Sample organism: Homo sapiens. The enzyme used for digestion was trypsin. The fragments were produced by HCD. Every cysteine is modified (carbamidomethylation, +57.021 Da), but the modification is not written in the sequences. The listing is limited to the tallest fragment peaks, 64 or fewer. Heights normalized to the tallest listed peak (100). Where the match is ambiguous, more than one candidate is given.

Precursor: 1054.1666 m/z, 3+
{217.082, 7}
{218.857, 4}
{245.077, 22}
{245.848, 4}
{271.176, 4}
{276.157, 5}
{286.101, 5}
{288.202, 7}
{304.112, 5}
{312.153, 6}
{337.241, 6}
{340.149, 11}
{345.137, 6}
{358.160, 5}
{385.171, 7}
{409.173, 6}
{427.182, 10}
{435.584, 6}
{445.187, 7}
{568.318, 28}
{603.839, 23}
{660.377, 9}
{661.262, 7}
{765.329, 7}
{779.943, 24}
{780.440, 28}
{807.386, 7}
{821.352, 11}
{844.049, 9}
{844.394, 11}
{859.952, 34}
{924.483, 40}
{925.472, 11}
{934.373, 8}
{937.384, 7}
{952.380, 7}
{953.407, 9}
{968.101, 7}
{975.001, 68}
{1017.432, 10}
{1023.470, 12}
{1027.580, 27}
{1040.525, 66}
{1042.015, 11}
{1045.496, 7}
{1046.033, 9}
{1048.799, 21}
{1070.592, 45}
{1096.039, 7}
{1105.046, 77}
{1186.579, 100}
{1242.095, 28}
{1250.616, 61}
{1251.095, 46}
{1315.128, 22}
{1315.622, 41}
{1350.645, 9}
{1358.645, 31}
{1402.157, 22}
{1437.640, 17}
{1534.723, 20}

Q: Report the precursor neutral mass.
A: It comes to 3159.478 Da, via (m/z − 1.00728) × 3.

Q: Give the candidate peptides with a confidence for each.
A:
- EDLSSEQYEMTECPAALAPVRPTHSSVR [confident, 99%]

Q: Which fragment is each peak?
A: [(568.318, "y10++"), (603.839, "y11++"), (660.377, "y12++"), (779.943, "y15++"), (859.952, "y16++"), (924.483, "y17++"), (975.001, "y18++"), (1040.525, "y19++"), (1105.046, "y20++"), (1186.579, "y21++"), (1250.616, "y22++"), (1315.128, "y23++"), (1358.645, "y24++"), (1402.157, "y25++"), (245.077, "b2"), (358.160, "b3"), (445.187, "b4"), (661.262, "b6"), (952.380, "b8"), (1096.039, "y20-H2O++"), (1242.095, "y22-NH3++"), (340.149, "b3-H2O"), (427.182, "b4-H2O"), (934.373, "b8-H2O"), (217.082, "a2"), (286.101, "internal-SSE-H2O"), (304.112, "internal-SSE"), (345.137, "internal-SEQ"), (780.440, "y15++ M+1"), (1315.622, "y23++ M+1")]

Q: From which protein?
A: Lysine-specific demethylase 4A (KDM4A, O75164), residues 418 to 445.

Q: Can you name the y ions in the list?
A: y10, y11, y12, y15, y16, y17, y18, y19, y20, y21, y22, y23, y24 and y25.

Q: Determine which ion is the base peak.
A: m/z 1186.579 is due to y21++, that is, the last 21 residues (YEMTECPAALAPVRPTHSSVR), charge 2+.

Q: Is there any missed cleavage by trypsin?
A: No missed sites.